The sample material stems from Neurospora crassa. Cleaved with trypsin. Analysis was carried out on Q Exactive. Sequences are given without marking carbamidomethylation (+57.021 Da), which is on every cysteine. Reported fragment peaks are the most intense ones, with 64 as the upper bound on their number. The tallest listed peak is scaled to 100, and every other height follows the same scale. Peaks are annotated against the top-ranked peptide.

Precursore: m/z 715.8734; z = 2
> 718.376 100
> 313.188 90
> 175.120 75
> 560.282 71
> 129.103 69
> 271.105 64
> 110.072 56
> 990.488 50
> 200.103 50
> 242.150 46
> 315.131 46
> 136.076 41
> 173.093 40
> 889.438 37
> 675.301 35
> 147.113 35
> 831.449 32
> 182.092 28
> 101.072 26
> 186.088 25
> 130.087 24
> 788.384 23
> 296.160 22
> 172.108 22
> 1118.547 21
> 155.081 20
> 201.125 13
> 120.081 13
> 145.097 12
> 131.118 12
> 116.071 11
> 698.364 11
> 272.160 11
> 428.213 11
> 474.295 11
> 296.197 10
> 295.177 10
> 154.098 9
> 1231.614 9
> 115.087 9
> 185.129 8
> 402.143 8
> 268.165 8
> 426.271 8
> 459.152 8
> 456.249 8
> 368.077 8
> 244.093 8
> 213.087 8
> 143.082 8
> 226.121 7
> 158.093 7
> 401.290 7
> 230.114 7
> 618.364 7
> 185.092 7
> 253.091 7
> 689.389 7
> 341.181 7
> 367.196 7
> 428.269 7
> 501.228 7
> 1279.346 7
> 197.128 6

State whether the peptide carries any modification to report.
No modifications to list.

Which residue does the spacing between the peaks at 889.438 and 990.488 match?
The residue mass of threonine (T) is 101.048, which matches the gap of 101.050.

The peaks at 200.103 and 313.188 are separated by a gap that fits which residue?
Here the gap is 113.085, a match for leucine or isoleucine (L/I) with its residue mass of 113.084.

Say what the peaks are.
313.188: b3; 175.120: y1; 560.282: y5; 990.488: y9; 200.103: b2; 315.131: internal ANE; 889.438: y8; 675.301: y6; 182.092: b2-H2O; 101.072: a1; 788.384: y7; 296.160: b3-NH3; 172.108: a2; 1118.547: y10; 295.177: b3-H2O; 1231.614: y11; 158.093: y1-NH3

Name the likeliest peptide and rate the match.
QALQTTLDAANER
ID confidence: good, 90%
Lower-ranked matches: none

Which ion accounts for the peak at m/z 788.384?
m/z: 788.384 | Ion: y7 | Description: the last 7 residues (LDAANER), charge 1+

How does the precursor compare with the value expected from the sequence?
m/z calculated: 715.8653. Resulting error: +11.3 ppm.

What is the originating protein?
Uncharacterized protein (NCU04059, Q7RZF8), residues 1455 to 1467.